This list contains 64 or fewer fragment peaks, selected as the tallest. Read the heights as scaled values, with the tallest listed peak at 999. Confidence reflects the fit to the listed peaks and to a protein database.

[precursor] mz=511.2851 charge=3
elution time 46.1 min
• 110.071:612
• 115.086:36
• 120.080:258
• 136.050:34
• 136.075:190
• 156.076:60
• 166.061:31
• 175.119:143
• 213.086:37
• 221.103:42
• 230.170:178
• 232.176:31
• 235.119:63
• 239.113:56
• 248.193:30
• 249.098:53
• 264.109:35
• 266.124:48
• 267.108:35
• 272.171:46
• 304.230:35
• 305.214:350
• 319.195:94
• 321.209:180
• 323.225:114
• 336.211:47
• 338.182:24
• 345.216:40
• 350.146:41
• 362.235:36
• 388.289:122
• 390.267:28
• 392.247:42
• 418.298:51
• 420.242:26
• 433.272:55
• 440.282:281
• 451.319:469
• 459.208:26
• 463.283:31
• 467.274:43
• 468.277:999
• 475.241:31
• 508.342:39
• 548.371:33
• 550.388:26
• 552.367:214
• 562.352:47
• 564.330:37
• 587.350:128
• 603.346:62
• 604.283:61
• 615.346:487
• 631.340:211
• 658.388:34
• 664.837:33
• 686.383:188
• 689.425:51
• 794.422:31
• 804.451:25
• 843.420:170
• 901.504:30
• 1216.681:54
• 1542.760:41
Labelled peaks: y_1 at 451.32, y_2 at 552.37, y_3 at 689.43, y_3++ at 345.22, y_4 at 804.45, y_5 at 901.50, b_1 at 468.28, b_2 at 631.34, b_4 at 843.42, y_3-H2O++ at 336.21, a_1 at 440.28, a_2 at 603.35, internal PD at 213.09, internal HT-H2O at 221.10, internal HT at 239.11, internal PDH at 350.15, imm. H at 110.07, imm. Y at 136.08, whole tag at 305.21
Interpretation: [+304.2071]-YYPDHTK[+304.2071] [very strong, 99%]
Elemental formula: C59[13C]14H108N12[15N]4O19 | Calculated mass: 1530.8328 Da | Matched intensity: 55% | Backbone bonds with an ion: 6 of 6 | Precursor neutral mass: 1530.833 Da | Order not shown by the fragments: none

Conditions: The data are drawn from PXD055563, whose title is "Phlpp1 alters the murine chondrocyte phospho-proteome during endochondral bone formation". Sample organism: Mus musculus. Experimental condition: material: chondrocytes; extract: total protein (unenriched); fraction: 06. Protease used: trypsin. Instrument = Orbitrap Fusion Lumos.